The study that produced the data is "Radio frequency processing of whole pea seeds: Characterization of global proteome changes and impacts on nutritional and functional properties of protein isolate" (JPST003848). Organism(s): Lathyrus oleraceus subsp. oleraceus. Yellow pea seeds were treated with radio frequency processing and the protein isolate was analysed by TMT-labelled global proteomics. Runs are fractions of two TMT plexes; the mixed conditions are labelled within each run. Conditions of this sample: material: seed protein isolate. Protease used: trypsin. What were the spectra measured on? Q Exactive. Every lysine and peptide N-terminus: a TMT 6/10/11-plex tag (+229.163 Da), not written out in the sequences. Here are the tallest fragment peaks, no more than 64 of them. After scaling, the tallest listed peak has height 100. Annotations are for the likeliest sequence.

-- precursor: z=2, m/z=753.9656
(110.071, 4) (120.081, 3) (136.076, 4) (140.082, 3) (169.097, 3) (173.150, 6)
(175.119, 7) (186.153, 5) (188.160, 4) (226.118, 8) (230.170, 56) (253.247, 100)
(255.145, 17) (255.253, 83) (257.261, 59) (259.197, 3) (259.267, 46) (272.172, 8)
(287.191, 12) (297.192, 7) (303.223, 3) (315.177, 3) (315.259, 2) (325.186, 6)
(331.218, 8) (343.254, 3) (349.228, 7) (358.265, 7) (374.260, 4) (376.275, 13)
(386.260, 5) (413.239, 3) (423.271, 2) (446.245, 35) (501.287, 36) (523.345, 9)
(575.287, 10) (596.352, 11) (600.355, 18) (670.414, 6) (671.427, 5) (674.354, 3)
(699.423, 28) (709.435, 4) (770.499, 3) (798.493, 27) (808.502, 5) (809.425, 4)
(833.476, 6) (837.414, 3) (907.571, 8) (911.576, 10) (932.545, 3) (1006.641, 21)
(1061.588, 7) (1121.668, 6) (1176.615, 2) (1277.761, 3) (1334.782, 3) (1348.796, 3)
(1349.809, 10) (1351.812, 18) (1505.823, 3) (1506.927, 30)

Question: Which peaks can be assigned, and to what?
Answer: 230.170 (tag ion), 501.287 (b_3), 1506.927 (precursor), 699.423 (b_5), 798.493 (b_6), 1006.641 (y_10), 600.355 (b_4), 255.145 (y_2-NH3), 287.191 (b_1), 596.352 (y_6), 911.576 (b_7), 226.118 (PAG internal), 272.172 (y_2), 907.571 (y_9), 175.119 (y_1), 358.265 (a_2), 1121.668 (y_11), 325.186 (PAGV internal), 808.502 (y_8), 386.260 (b_2), 671.427 (a_5), 709.435 (y_7), 413.239 (VDVV internal), 259.197 (a_1), 770.499 (a_6)

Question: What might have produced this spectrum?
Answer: GVDVVVIPAGVPR - confident